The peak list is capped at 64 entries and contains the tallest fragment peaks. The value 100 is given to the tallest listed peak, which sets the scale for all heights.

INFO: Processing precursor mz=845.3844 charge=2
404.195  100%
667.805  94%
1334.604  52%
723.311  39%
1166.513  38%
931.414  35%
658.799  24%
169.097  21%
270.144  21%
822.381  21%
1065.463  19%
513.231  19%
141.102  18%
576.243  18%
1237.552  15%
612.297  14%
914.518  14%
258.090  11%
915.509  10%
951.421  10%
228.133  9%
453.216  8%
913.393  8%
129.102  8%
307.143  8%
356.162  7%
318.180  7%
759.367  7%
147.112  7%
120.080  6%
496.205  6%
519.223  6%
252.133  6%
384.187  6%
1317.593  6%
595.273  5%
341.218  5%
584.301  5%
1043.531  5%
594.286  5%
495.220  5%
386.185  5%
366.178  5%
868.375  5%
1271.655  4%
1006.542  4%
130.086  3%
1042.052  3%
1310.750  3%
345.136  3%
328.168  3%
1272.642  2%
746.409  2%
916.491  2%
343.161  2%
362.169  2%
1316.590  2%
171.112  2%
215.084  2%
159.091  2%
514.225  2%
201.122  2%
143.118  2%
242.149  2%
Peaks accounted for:
m/z 147.112: y1
m/z 307.143: y2
m/z 404.195: y3
m/z 519.223: y4
m/z 576.243: y5
m/z 723.311: y6
m/z 822.381: y7
m/z 951.421: y8
m/z 1065.463: y9
m/z 1166.513: y10
m/z 1237.552: y11
m/z 1334.604: y12
m/z 667.805: y12^2+
m/z 356.162: b3
m/z 453.216: b4
m/z 129.102: y1-H2O
m/z 130.086: y1-NH3
m/z 386.185: y3-H2O
m/z 1316.590: y12-H2O
m/z 658.799: y12-H2O^2+
m/z 215.084: a2
m/z 328.168: a3
m/z 141.102: int(PA-CO)
m/z 169.097: int(PA)
m/z 252.133: int(PAT-H2O)
m/z 258.090: int(PC(cam))
m/z 270.144: int(PAT)
m/z 343.161: int(NEV)
m/z 384.187: int(PATN)
m/z 513.231: int(PATNE)
m/z 612.297: int(PATNEV)
m/z 120.080: imm F
Best candidate: C(pyrocam)VIPATNEVFGDPC(cam)K, 70%

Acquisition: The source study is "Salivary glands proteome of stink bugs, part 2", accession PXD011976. Organism: Nezara viridula. Sample conditions: material: salivary glands; sex and stage: mature female; extract: soluble protein extract, trypsin digest. Protease: trypsin. The data come from Q Exactive Plus.